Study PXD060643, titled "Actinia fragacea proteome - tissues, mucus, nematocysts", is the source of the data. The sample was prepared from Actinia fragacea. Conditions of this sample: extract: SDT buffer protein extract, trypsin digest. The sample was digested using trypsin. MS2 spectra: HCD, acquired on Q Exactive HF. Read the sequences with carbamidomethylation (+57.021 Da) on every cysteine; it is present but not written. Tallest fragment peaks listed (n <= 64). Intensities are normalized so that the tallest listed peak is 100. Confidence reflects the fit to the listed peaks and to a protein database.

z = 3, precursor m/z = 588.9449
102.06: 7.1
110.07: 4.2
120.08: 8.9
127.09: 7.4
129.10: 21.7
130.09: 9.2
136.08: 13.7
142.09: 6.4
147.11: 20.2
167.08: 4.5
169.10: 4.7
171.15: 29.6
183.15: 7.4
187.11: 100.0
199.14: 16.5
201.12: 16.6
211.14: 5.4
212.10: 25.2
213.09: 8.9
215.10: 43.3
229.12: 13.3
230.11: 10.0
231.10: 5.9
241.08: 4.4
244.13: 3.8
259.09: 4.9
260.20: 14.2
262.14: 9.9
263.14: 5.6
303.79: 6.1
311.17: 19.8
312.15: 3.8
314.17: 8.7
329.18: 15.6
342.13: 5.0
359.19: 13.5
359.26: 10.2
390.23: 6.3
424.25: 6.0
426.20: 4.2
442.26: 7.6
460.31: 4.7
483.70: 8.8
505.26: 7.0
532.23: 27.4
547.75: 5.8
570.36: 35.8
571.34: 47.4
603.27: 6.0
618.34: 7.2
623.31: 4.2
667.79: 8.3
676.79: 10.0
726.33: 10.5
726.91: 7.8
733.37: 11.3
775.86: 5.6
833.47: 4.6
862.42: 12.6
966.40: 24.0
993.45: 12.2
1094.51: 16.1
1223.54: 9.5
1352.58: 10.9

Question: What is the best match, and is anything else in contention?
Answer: DVVVEETMEDIDKDK [0.99]

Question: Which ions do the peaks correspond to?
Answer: {"E immonium": 102.06, "y1-H2O": 129.10, "y1-NH3": 130.09, "y1": 147.11, "a2": 187.11, "b2": 215.10, "y2-H2O": 244.13, "y2": 262.14, "b3": 314.17, "y3": 390.23, "y4": 505.26, "y9 2+": 547.75, "y10-H2O 2+": 603.27, "y5": 618.34, "y11-H2O 2+": 667.79, "y11 2+": 676.79, "y12 2+": 726.33, "y6": 733.37, "y13 2+": 775.86, "y7": 862.42, "y8": 993.45, "y9": 1094.51, "y10": 1223.54, "y11": 1352.58}